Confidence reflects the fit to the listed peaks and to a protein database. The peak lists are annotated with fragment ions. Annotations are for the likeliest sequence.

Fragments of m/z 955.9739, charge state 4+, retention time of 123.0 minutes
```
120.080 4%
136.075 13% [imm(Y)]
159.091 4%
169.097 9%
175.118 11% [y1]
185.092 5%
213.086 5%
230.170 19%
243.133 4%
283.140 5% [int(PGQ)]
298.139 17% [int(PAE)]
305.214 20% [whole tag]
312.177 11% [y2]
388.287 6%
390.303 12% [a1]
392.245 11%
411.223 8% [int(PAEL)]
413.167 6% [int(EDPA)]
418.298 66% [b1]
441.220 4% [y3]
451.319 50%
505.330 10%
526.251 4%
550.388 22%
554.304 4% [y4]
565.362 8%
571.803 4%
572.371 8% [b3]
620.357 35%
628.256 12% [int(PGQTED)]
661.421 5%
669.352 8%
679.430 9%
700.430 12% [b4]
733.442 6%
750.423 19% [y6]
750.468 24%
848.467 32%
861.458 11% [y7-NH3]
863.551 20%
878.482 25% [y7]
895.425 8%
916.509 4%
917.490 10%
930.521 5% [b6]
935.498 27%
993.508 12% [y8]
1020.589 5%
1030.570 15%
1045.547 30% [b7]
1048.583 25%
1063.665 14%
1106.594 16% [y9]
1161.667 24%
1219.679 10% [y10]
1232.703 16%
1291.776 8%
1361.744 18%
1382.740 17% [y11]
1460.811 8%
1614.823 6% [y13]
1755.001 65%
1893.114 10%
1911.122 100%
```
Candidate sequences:
  [TMTpro]-LPGQTEDPAELMLDNYDTMYLLDQPVIEHR	99%
Cleavages seen: 16 of 29
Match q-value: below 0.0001
Organism: Mus musculus
Residues whose order the peaks leave open: P2-G3, T5-E6, P8-D17, T18-M19, P25-V26

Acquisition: Sample organism: Mus musculus. Conditions of this sample: material: chondrocytes; extract: total protein (unenriched); fraction: 06. The protease used was trypsin. Note that the instrument was Orbitrap Fusion Lumos.